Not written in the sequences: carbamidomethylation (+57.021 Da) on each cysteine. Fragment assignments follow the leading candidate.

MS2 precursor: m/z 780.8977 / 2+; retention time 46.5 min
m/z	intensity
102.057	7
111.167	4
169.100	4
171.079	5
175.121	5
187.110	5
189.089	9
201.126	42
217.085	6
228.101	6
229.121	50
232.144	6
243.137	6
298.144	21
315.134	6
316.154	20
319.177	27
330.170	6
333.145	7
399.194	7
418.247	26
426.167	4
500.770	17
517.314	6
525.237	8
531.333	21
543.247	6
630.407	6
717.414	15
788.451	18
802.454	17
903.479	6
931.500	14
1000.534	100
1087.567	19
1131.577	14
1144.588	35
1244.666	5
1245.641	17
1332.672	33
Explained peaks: y1+ = 175.121, y2+ = 232.144, y3+ = 319.177, y4+ = 418.247, y5+ = 531.333, y6+ = 717.414, y7+ = 788.451, y8+ = 903.479, y9+ = 1000.534, y9++ = 500.770, y10+ = 1087.567, y11+ = 1144.588, y12+ = 1245.641, y13+ = 1332.672, b2+ = 229.121, b3+ = 316.154, b3-H2O+ = 298.144, b4-H2O+ = 399.194, b6-H2O+ = 543.247, a2+ = 201.126, internal VS-H2O = 169.100, internal ST-H2O = 171.079, internal VS = 187.110, internal ST = 189.089, internal ES = 217.085, internal STGS = 333.145, imm(E) = 102.057
Candidates:
* VESTGSPDAWIVSGR (99%)
Elemental formula: C67H105N19O24 | Theoretical neutral mass: 1559.7580 Da | Precursor mass error: +14.6 ppm | Bonds covered: 13 of 14 | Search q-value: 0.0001 | Protein: Large ribosomal subunit assembly factor BipA (typA, A0AAW9JUU0) | Neutral mass: 1559.781 Da | Residues whose order the peaks leave open: V1-E2

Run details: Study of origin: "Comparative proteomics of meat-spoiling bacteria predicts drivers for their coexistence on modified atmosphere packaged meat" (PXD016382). Sample conditions: material: bacterial cells; medium: meat simulation medium; time: exponential growth phase. Proteins were cut into peptides with trypsin. Fragmentation was carried out by HCD, with Q Exactive HF-X as the instrument.